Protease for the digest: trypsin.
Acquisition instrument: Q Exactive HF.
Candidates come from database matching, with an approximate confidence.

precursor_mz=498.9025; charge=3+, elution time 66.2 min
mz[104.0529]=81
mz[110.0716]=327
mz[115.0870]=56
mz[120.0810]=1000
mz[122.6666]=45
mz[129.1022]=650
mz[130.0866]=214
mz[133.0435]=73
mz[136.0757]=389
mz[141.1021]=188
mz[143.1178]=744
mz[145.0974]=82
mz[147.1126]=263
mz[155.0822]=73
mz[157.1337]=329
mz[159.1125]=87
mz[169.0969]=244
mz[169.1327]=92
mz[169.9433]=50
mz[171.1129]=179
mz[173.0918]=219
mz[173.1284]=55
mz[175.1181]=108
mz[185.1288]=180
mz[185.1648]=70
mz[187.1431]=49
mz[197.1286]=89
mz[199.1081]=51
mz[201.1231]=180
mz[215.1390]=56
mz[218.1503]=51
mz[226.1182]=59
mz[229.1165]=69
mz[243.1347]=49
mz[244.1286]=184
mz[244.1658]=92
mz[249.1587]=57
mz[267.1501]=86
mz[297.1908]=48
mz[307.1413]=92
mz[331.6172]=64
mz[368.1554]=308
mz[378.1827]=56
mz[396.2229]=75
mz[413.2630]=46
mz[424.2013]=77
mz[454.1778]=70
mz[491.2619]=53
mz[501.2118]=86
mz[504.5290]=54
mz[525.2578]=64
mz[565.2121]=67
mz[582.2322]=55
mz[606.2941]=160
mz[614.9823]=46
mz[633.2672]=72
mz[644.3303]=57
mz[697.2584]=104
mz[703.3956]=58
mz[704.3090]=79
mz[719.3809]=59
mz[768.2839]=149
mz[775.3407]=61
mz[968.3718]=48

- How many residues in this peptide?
  14 residues in total.

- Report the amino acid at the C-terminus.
  K, lysine.

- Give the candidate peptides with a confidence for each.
  #1 GLTAAIEAADQM[Oxidation]C[Carbamidomethyl]K (near certain)

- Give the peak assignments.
  a2 = 143.1178, y1-18 = 129.1022, y1 = 147.1126, y1-17 = 130.0866, internal TAA = 244.1286, b2 = 171.1129, y6 = 768.2839, y5 = 697.2584, y2 = 307.1413, a3 = 244.1658, immonium M = 104.0529, b5-18 = 396.2229, immonium C(cam) = 133.0435, y3 = 454.1778, y4-17 = 565.2121, internal TAA-18 = 226.1182, y4 = 582.2322, y8 = 968.3718